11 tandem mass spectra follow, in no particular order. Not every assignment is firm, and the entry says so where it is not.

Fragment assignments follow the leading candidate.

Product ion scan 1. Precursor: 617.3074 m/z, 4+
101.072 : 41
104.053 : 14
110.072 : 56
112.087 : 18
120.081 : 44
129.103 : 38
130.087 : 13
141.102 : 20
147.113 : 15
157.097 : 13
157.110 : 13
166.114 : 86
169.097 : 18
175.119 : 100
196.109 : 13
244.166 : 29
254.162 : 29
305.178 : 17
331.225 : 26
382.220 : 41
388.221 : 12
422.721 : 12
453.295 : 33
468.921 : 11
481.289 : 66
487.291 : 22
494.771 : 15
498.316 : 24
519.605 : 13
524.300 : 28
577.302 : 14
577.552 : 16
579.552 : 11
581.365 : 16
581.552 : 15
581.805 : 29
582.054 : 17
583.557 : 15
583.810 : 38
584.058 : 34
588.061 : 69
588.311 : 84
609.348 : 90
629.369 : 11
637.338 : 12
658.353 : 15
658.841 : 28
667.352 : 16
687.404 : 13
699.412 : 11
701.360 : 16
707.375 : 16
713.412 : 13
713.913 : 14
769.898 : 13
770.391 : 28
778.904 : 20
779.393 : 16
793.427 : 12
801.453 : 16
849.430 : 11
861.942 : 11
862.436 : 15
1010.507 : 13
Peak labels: {"y1": 175.12, "b5": 609.35, "y2^2": 166.11, "b4": 481.29, "immonium Q": 101.07, "b3": 382.22, "a4": 453.30, "b2": 254.16, "y11-17^2": 658.84, "immonium R-17": 112.09, "b5^2": 305.18, "y11^2": 667.35, "y11-18^2": 658.35, "y1-18": 157.11, "b7": 793.43, "y12^3": 468.92}
Proposed sequence: RPQVQPSTS[+79.9663]APTRPSSYVDRR selected as M+1 (confidence 35%); RPQVQPST[+79.9663]SAPTRPSSYVDRR selected as M+1 (confidence 25%); RPQVQPSTSAPTRPSS[+79.9663]YVDRR selected as M+1 (confidence 10%); RPQVQPSTSAPTRPS[+79.9663]SYVDRR selected as M+1 (confidence 10%); none of these (confidence 20%)
These differ only in where the modification sits.

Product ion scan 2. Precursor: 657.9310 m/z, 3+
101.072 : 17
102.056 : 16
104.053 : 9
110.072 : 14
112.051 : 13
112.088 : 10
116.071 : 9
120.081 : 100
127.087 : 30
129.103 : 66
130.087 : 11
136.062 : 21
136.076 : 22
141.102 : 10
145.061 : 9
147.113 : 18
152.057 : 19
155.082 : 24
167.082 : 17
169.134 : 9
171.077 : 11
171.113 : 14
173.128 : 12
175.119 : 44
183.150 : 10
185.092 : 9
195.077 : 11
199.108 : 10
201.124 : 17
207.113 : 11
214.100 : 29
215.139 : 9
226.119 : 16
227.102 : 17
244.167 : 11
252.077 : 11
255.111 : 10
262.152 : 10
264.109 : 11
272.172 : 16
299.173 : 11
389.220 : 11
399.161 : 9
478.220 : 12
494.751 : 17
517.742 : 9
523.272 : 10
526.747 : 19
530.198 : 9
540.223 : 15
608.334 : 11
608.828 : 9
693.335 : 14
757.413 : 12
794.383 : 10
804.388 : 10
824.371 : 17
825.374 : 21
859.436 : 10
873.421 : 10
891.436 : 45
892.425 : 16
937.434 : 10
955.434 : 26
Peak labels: {"immonium F": 120.08, "y8-64": 891.44, "y1": 175.12, "y8": 955.43, "y9^2": 526.75, "y9-64^2": 494.75, "immonium Q": 101.07, "y6-64": 693.34, "y8^2": 478.22, "y7-64": 794.38, "y2": 262.15, "immonium R-17": 112.09, "b5-98": 399.16, "y9-18^2": 517.74, "immonium M": 104.05, "b2": 145.06}
Proposed sequence: SGS[+79.9663]QGMSFGPPTSM[+15.9949]FNSR selected as M+1 (confidence 50%); SGSQGMS[+79.9663]FGPPTSM[+15.9949]FNSR selected as M+1 (confidence 15%); S[+79.9663]GSQGMSFGPPTSM[+15.9949]FNSR selected as M+1 (confidence 15%); none of these (confidence 20%)
These differ only in where the modification sits.

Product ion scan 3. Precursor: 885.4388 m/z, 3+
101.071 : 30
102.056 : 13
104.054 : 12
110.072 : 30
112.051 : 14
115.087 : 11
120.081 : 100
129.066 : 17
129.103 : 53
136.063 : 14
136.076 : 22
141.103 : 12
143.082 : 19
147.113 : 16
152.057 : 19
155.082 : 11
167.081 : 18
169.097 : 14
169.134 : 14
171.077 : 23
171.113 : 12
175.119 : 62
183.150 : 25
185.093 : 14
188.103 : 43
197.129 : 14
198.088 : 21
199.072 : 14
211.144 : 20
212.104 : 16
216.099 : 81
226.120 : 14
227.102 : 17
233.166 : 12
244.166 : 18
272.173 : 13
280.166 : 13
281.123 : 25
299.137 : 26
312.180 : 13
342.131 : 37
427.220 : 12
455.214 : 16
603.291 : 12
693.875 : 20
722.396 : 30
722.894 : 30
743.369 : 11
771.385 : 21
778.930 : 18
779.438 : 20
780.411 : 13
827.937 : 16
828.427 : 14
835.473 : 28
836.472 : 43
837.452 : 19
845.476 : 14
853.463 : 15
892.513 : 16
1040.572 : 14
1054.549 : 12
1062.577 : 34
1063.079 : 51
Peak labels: -
Proposed sequence: none found

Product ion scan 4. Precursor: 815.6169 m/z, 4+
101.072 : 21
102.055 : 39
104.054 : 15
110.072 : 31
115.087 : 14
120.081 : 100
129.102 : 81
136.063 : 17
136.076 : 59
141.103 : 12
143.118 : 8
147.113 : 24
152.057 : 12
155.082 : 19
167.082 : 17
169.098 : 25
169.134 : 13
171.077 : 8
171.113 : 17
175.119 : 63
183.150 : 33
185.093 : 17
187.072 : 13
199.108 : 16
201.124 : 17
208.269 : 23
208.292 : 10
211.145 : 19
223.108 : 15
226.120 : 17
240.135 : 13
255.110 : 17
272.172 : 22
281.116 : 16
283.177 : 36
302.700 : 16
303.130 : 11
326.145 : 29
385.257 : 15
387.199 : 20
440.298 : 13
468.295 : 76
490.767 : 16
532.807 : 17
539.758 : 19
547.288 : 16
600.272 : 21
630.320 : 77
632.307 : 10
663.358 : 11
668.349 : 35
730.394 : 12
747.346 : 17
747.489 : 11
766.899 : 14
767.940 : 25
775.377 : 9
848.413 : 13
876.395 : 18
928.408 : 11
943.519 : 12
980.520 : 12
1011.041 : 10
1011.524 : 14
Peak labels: -
Proposed sequence: no peptide assigned

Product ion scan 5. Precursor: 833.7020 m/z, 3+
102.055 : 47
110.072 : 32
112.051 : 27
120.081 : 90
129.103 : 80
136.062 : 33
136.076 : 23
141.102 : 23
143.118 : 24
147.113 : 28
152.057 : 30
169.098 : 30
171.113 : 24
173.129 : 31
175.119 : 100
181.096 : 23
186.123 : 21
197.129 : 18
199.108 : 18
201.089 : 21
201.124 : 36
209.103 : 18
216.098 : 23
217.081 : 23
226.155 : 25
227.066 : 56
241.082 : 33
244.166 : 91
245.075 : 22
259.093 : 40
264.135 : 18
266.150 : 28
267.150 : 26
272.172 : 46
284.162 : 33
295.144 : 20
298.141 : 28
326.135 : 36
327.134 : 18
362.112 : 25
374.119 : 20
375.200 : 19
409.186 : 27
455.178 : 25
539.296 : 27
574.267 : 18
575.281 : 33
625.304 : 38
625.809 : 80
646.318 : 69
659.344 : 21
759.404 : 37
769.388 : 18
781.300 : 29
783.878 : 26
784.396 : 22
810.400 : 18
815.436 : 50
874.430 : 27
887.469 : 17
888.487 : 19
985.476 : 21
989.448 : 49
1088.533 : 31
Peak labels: {"y1": 175.12, "b2-18^2": 120.08, "y6": 646.32, "y9": 989.45, "immonium E": 102.06, "y7": 759.40, "y5": 575.28, "y10": 1088.53, "y8": 874.43, "y3": 375.20}
Proposed sequence: KQAQEETST[+79.9663]PTEVDDIAAEAER selected as M+1 (confidence 45%); KQAQEETS[+79.9663]TPTEVDDIAAEAER selected as M+1 (confidence 25%); KQAQEET[+79.9663]STPTEVDDIAAEAER selected as M+1 (confidence 15%); KQAQEETSTPT[+79.9663]EVDDIAAEAER selected as M+1 (confidence 5%)
These differ only in where the modification sits.
Organism: Neurospora crassa

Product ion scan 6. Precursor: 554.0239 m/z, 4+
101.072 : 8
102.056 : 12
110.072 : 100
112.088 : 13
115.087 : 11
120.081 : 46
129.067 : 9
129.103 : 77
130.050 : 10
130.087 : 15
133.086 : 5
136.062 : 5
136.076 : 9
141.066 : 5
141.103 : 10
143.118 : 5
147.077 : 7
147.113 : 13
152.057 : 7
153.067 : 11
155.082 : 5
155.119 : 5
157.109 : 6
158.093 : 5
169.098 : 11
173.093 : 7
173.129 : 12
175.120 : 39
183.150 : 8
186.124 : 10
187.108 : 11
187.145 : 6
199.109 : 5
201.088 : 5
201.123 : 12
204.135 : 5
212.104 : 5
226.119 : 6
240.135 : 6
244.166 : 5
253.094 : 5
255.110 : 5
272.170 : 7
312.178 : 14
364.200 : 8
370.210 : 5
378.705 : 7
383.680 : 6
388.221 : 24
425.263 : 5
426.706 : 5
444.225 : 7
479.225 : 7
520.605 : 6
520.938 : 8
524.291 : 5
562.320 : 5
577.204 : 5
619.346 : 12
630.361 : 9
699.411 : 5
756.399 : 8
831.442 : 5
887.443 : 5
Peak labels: {"y1-18": 129.10, "y4": 388.22, "y1-17": 130.09, "y1": 147.11, "immonium R-17": 112.09, "y2-17": 187.11, "y2-18": 186.12, "y7": 630.36, "immonium Q": 101.07, "b3^2": 173.09, "y2": 204.14, "y4-18": 370.21, "y9": 831.44}
Proposed sequence: KTDRQSNAS[+79.9663]ISLSNGGKPSGK selected as M+1 (confidence 35%); KTDRQSNASIS[+79.9663]LSNGGKPSGK selected as M+1 (confidence 25%); KTDRQS[+79.9663]NASISLSNGGKPSGK selected as M+1 (confidence 15%); KT[+79.9663]DRQSNASISLSNGGKPSGK selected as M+1 (confidence 5%); none of these (confidence 20%)
These differ only in where the modification sits.
Organism: Neurospora crassa

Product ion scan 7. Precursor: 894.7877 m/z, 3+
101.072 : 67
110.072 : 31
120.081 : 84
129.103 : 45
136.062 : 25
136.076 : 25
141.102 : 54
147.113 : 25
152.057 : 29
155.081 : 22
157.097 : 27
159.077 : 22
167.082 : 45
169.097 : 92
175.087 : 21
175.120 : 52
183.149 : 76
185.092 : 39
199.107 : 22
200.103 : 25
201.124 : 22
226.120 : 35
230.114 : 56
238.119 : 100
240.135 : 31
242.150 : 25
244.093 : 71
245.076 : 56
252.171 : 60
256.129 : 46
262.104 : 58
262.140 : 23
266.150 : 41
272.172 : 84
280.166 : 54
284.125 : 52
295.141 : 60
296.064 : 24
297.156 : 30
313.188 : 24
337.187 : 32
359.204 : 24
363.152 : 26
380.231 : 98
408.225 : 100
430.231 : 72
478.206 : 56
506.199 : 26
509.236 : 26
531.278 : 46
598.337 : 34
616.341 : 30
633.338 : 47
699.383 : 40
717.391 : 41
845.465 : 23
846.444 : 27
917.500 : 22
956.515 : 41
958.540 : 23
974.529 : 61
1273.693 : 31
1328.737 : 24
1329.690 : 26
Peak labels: {"int PAS-18": 238.12, "b5-98": 408.23, "y2": 272.17, "y10": 974.53, "a5": 478.21, "y5^2": 280.17, "y1": 175.12, "int PAS": 256.13, "b2-98": 167.08, "b3-98": 266.15, "y7": 717.39, "y10-18": 956.52, "y7-18": 699.38, "y6-18": 598.34, "b4-98": 337.19, "immonium H": 110.07, "int AAP": 240.14, "y6": 616.34, "b5": 506.20, "int VAA": 242.15, "y14": 1328.74, "y3": 359.20, "y9": 917.50}
Proposed sequence: S[+79.9663]PVAALSHPASIAAPASVGSLTGSISPR selected as M+1 (confidence 90%)
Cleavages seen: 10 of 27 | Organism: Neurospora crassa | Order taken from the database: S1-A5, L6-A14, P15-V18, S20-L21, S24-I25

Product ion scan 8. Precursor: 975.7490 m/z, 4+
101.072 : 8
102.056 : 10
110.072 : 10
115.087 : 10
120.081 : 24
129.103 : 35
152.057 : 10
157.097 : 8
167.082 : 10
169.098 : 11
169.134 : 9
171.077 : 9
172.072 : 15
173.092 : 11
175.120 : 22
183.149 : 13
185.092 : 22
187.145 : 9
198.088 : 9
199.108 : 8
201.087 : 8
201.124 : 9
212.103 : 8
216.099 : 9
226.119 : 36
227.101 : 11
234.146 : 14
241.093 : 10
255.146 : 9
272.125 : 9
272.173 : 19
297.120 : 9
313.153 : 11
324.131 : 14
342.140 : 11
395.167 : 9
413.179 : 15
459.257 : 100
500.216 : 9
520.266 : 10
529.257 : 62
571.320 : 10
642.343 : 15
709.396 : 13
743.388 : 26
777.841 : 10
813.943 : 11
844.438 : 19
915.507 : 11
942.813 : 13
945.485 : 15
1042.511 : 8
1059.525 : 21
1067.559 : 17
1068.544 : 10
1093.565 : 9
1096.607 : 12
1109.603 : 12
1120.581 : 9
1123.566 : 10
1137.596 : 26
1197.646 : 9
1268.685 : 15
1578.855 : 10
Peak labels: {"y4": 459.26, "y1-18": 129.10, "b2": 172.07, "b5-98": 413.18, "y2": 234.15, "y11": 1096.61, "b4-98": 342.14, "y3-17^2": 173.09, "int PQS": 313.15, "b3-98": 241.09, "immonium E": 102.06, "y16": 1578.86, "y12": 1197.65, "b6-98": 500.22, "int AEA": 272.13, "immonium Q": 101.07}
Proposed sequence: GNS[+79.9663]TASTTLPIQQRPATATTNKPNGITPAVAEAVPQSK selected as M+2 (confidence 25%); GNSTASTT[+79.9663]LPIQQRPATATTNKPNGITPAVAEAVPQSK selected as M+2 (confidence 15%); GNSTAS[+79.9663]TTLPIQQRPATATTNKPNGITPAVAEAVPQSK selected as M+2 (confidence 10%); GNSTAST[+79.9663]TLPIQQRPATATTNKPNGITPAVAEAVPQSK selected as M+2 (confidence 5%); none of these (confidence 45%)
These differ only in where the modification sits.

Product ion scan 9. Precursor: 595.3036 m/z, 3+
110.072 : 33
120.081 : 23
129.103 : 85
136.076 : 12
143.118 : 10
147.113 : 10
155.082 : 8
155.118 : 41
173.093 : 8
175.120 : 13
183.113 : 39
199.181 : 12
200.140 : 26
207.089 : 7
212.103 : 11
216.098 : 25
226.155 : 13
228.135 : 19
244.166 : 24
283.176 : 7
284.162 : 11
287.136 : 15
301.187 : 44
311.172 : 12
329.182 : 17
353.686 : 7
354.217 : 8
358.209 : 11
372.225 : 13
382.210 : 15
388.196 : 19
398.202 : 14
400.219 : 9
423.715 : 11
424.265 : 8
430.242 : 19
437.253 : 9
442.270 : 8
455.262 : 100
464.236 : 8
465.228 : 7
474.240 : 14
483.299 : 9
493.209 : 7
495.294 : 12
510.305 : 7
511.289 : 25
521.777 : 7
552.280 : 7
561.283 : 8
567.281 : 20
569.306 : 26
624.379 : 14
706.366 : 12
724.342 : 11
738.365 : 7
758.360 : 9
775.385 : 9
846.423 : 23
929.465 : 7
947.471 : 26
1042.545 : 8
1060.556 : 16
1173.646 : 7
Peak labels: -
Proposed sequence: unidentified

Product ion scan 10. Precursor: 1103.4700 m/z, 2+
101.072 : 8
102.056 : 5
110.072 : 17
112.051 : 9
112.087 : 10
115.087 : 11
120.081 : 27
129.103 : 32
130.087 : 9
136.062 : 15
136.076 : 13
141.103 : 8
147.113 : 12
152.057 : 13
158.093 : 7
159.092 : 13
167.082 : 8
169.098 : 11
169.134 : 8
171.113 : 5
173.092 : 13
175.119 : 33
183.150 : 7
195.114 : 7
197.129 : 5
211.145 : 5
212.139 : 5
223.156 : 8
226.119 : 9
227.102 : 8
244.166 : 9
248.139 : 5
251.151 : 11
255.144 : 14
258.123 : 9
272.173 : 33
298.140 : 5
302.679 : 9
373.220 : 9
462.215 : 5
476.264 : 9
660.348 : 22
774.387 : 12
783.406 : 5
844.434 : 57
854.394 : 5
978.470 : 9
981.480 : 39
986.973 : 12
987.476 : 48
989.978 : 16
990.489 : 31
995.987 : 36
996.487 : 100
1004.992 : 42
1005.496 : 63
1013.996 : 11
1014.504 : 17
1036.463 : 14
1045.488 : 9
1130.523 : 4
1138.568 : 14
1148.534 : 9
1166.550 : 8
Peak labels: {"y8": 844.43, "y1": 175.12, "y2": 272.17, "immonium F": 120.08, "y6": 660.35, "y2-17": 255.14, "y11-98": 1138.57, "immonium W": 159.09, "immonium R-17": 112.09, "b2-18": 258.12, "y4": 476.26, "a1": 101.07, "y1-17": 158.09, "a2": 248.14, "b3": 462.22}
Proposed sequence: QFWPS[+79.9663]SRPQS[+79.9663]PSPSGFPR selected as M+1 (confidence 50%); QFWPSS[+79.9663]RPQS[+79.9663]PSPSGFPR selected as M+1 (confidence 40%)
These differ only in where the modification sits.
Organism: Neurospora crassa

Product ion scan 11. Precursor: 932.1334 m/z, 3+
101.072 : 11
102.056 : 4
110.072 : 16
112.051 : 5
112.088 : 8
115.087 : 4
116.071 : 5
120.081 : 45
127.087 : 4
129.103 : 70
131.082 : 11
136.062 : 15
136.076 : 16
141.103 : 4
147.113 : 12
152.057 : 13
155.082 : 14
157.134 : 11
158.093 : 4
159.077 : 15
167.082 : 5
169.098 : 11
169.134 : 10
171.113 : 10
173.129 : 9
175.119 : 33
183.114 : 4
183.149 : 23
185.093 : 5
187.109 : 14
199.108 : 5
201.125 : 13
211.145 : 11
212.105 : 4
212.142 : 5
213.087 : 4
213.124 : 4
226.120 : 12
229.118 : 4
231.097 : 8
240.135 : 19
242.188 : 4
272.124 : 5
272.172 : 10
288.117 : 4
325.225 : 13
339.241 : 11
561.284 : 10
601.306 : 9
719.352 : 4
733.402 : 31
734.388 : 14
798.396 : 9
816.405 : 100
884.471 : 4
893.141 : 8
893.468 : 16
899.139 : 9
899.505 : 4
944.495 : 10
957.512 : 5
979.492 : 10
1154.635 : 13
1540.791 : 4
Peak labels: {"y8": 816.41, "y1": 175.12, "b3-18": 240.14, "b2": 159.08, "y11": 1154.64, "int PLK": 339.24, "a2": 131.08, "y9": 944.50, "y5": 561.28, "y8-18": 798.40, "immonium R-17": 112.09, "int VGD": 272.12, "y7": 719.35, "b16-98": 1540.79, "y1-17": 158.09}
Proposed sequence: SAVGDTVIARPTGMTT[+79.9663]PLKPSAPAMSR selected as M+2 (confidence 30%); S[+79.9663]AVGDTVIARPTGMTTPLKPSAPAMSR selected as M+2 (confidence 20%); SAVGDT[+79.9663]VIARPTGMTTPLKPSAPAMSR selected as M+2 (confidence 20%); SAVGDTVIARPTGMT[+79.9663]TPLKPSAPAMSR selected as M+2 (confidence 10%); none of these (confidence 20%)
These differ only in where the modification sits.
Organism: Neurospora crassa

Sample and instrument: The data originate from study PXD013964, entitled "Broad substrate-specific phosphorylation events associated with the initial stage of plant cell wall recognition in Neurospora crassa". The biological source of the sample is Neurospora crassa. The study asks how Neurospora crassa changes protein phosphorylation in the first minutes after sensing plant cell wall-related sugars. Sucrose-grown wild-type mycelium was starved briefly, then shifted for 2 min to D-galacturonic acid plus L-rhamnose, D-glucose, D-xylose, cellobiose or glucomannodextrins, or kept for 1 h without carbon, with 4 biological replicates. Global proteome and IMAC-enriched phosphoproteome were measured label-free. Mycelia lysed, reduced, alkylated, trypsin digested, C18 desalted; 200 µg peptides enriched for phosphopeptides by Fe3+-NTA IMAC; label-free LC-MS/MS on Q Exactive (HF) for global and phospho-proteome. Proteins were digested with trypsin.